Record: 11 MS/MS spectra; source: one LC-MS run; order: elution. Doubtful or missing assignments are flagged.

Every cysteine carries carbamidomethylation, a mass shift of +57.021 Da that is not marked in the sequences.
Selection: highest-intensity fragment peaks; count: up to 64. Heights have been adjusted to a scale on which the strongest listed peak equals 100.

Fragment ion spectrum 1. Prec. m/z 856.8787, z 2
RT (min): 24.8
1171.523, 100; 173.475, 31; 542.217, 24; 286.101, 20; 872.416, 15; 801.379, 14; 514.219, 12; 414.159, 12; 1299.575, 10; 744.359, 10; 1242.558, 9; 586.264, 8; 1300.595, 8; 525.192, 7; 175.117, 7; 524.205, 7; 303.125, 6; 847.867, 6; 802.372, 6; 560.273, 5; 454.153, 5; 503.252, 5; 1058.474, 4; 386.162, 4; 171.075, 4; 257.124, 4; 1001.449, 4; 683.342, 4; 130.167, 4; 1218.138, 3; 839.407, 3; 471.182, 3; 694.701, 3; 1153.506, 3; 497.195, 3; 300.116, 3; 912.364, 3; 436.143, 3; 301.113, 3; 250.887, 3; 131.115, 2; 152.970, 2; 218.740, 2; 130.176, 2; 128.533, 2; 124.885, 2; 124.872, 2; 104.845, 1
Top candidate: no reliable match

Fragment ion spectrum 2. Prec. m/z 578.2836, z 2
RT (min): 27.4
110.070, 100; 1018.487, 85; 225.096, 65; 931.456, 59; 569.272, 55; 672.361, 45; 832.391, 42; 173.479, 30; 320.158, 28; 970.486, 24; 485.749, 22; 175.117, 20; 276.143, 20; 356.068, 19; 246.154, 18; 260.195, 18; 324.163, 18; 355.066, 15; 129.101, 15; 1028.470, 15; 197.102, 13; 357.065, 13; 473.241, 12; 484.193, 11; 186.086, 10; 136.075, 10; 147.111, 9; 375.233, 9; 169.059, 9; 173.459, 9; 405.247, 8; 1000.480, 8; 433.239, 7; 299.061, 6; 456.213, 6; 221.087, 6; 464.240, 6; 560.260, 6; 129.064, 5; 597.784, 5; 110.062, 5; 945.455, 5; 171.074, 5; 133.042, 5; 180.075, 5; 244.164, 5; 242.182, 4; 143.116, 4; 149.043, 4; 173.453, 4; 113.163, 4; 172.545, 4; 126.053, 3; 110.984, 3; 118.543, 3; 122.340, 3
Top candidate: no confident match

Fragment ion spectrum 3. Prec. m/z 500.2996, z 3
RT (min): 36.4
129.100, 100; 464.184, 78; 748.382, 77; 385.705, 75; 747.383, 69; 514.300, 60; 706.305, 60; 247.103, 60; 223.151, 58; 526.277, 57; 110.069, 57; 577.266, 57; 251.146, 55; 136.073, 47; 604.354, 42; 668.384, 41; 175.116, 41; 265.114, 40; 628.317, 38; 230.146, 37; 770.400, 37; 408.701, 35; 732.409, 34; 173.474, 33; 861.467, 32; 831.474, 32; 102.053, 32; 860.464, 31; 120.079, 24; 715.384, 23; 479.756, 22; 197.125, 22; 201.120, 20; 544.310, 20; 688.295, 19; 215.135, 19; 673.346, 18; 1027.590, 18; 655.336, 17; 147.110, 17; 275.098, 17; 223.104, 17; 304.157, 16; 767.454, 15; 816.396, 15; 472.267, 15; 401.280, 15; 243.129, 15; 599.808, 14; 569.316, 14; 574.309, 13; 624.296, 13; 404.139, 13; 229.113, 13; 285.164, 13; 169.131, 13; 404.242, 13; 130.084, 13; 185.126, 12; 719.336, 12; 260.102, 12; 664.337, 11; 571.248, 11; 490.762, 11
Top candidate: none found

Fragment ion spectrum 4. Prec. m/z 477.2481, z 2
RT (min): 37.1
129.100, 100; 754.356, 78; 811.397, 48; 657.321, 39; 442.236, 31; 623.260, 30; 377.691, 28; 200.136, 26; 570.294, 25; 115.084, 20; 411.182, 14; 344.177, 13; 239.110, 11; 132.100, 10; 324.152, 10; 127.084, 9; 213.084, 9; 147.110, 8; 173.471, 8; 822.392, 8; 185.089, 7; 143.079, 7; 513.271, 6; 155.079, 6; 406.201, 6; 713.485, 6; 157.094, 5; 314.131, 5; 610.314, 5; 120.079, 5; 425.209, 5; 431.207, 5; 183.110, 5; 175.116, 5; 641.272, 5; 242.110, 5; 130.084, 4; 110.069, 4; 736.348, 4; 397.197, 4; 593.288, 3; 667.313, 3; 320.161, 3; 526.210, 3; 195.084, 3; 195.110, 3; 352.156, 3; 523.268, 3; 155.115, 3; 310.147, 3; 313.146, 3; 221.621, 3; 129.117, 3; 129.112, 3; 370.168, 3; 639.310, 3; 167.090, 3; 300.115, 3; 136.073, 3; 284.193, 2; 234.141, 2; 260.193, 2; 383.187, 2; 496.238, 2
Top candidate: AKPPESPDL (tentative)
Assignments: 132.10 -> y1 | 183.11 -> b2-NH3 | 200.14 -> b2 | 300.12 -> int. SPD | 314.13 -> int. PES | 324.15 -> int. PPE | 344.18 -> y3 | 411.18 -> int. PPES | 431.21 -> y4 | 526.21 -> int. PESPD | 593.29 -> b6-NH3 | 610.31 -> b6 | 623.26 -> int. PPESPD | 736.35 -> y7-H2O | 754.36 -> y7 | 822.39 -> b8

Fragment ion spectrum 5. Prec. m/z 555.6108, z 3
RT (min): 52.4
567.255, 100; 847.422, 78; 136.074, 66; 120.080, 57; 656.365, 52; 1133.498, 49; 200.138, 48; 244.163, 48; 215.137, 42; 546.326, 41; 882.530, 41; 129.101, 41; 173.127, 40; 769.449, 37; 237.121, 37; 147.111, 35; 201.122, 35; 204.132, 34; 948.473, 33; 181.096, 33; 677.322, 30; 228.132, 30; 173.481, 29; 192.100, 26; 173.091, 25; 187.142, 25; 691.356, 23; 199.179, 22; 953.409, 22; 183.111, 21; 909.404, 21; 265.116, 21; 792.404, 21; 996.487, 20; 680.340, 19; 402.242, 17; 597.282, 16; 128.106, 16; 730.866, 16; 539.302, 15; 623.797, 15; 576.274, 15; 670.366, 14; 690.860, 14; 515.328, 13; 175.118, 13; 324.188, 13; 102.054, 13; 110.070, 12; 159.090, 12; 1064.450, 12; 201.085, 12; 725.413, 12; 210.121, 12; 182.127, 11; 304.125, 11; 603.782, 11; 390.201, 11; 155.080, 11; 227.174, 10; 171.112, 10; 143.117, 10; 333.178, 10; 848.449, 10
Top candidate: no reliable match

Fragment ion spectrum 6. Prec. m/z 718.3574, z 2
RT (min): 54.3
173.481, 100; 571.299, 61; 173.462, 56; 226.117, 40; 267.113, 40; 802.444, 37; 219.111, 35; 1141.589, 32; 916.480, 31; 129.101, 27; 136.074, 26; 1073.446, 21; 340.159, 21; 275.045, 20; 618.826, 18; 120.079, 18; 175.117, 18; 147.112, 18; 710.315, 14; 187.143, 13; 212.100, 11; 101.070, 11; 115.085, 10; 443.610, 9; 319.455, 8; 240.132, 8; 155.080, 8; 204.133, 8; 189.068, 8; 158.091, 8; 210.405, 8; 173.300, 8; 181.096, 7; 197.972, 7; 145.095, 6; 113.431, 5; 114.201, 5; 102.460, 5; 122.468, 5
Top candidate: not identified

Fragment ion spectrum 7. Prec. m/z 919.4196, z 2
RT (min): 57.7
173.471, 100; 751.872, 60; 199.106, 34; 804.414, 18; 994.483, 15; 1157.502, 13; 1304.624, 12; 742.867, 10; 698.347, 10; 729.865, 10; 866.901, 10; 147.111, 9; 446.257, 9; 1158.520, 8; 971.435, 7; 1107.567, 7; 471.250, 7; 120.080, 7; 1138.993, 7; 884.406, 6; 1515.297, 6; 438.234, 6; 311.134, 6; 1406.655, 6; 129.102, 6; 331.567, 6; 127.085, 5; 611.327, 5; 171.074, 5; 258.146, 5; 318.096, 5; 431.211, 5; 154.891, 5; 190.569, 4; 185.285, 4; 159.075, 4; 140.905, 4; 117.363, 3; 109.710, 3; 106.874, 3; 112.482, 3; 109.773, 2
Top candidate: no peptide assigned

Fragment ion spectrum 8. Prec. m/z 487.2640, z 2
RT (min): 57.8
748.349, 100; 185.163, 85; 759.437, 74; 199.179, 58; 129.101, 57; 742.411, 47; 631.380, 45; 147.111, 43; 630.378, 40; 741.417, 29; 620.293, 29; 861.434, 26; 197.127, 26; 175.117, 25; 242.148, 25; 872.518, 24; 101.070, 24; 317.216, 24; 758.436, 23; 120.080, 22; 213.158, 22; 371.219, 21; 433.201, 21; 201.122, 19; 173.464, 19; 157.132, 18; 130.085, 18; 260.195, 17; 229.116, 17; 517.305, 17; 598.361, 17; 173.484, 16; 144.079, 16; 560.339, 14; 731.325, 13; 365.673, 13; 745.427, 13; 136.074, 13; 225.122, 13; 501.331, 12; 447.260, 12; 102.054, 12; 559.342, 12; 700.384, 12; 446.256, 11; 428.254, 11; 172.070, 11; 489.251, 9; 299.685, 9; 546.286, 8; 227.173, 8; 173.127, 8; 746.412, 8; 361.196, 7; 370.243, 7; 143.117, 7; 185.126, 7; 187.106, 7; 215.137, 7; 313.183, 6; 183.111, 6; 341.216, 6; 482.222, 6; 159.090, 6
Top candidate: DIVEAEGIK (fairly confident)
Organism: Labeo rohita
Assignments: 102.05 -> imm(E) | 129.10 -> y1-H2O | 130.09 -> y1-NH3 | 147.11 -> y1 | 201.12 -> a2 | 229.12 -> b2 | 260.20 -> y2 | 317.22 -> y3 | 446.26 -> y4

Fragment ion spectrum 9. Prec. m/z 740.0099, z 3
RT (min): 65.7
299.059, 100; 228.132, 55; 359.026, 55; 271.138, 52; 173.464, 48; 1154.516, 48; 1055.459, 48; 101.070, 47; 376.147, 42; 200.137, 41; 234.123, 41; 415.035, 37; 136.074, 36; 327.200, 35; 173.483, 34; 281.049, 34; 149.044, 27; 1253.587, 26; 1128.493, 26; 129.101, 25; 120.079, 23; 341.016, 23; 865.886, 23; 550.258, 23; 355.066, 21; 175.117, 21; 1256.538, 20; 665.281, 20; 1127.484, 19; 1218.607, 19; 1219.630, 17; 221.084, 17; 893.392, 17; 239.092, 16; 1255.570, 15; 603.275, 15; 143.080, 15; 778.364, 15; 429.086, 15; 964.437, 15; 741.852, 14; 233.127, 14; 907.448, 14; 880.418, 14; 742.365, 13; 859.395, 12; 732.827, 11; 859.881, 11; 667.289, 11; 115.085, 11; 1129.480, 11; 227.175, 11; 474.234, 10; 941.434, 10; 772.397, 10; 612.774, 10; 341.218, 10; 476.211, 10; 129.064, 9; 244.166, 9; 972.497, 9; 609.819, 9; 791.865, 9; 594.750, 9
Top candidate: unassigned

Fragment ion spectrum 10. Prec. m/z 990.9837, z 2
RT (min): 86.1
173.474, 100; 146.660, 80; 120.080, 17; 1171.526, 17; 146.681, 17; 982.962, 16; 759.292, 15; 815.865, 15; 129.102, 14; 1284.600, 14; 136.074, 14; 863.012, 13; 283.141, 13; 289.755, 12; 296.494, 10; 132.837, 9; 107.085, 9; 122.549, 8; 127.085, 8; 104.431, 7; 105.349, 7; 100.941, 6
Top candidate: unidentified

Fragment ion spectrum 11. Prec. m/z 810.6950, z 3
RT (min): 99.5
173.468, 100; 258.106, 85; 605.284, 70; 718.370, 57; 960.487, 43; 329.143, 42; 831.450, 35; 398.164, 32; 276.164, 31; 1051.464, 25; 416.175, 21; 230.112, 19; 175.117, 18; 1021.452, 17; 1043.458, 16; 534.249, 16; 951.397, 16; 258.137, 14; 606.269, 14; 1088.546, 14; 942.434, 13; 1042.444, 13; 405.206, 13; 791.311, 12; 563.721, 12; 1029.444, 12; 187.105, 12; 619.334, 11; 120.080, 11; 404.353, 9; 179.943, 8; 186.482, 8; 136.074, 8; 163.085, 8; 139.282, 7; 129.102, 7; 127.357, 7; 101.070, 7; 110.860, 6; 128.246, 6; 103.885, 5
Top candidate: unidentified

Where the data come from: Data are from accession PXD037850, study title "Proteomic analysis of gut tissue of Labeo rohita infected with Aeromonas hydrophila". Sampled organism(s): Labeo rohita. Sample conditions: material: intestine tissue; treatment: vehicle (PBS injection); time: 48 hours post infection. Enzymatic digestion was performed using trypsin. Instrument: Orbitrap Fusion; fragmentation: HCD.